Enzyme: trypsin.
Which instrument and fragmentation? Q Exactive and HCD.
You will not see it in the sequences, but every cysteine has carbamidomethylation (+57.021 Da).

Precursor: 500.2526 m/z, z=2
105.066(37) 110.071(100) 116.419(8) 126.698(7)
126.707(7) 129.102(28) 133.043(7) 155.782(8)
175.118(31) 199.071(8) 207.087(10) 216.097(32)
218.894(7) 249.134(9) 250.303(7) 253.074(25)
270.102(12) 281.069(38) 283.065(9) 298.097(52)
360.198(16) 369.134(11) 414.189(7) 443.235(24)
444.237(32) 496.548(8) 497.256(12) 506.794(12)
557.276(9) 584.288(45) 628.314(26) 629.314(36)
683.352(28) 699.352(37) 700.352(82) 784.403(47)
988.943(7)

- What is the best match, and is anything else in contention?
  SQTVSHGGAR 99%

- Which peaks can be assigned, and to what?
  175.12 (y1), 360.20 (y4), 497.26 (y5), 249.13 (y5^2), 584.29 (y6), 683.35 (y7), 784.40 (y8), 216.10 (b2), 199.07 (b2-17), 110.07 (immonium H)
Probably mixed in: CHAANPNGR (2+, m/z 498.72): 298.10 (b2), 369.13 (b3), 443.24 (y4), 557.28 (y5), 628.31 (y6), 699.35 (y7)